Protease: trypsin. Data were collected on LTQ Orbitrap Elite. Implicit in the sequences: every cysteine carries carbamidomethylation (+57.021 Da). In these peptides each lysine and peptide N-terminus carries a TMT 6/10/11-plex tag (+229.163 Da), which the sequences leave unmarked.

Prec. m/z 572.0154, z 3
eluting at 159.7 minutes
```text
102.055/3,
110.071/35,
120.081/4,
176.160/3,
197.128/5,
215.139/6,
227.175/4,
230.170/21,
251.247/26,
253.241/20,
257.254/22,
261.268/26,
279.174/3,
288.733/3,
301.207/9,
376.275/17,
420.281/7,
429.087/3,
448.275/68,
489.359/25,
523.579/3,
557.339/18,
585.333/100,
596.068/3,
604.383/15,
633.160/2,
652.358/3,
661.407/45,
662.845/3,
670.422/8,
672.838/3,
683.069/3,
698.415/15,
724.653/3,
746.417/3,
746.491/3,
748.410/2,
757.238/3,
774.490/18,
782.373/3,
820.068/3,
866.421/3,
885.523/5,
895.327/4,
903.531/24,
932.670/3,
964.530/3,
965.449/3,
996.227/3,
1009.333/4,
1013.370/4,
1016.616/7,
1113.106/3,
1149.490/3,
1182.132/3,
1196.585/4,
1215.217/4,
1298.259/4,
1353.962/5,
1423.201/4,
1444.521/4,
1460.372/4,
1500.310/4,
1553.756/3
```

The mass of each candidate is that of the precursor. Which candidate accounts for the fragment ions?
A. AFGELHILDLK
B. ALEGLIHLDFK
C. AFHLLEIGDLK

AFHLLEIGDLK (C). In terms of matched b and y ions, the counts are 5 for A, 2 for B and 11 for C.

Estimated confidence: 99%
Assignments: 585.33 (b3); 448.28 (b2); 661.41 (y4); 110.07 (imm H); 489.36 (y2); 903.53 (y6); 230.17 (whole tag); 774.49 (y5); 557.34 (a3); 376.28 (y1); 698.42 (b4); 604.38 (y3); 301.21 (b1); 670.42 (a4); 420.28 (a2); 1016.62 (y7); 885.52 (y6-H2O); 120.08 (imm F); 227.18 (LL internal); 102.06 (imm E)